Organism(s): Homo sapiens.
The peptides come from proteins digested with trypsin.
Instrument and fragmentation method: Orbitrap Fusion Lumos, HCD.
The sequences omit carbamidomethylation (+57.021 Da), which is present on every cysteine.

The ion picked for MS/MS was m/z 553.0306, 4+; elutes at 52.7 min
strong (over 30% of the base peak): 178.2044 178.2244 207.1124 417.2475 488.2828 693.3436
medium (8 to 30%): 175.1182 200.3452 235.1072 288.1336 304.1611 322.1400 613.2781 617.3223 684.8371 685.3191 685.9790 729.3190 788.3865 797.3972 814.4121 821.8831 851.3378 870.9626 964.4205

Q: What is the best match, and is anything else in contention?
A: FSAYIK[GG]NSRPEANEALER 0.99

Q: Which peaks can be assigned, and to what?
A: 417.2475 = y_3, 488.2828 = y_4, 207.1124 = a_2, 693.3436 = y_12^2, 814.4121 = y_13^2, 175.1182 = y_1, 304.1611 = y_2, 235.1072 = b_2, 684.8371 = y_12-NH3^2, 617.3223 = y_5, 870.9626 = y_14^2, 288.1336 = b_3-H2O, 788.3865 = b_13-NH3^2, 322.1400 = internal SAY

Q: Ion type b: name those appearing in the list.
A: b2.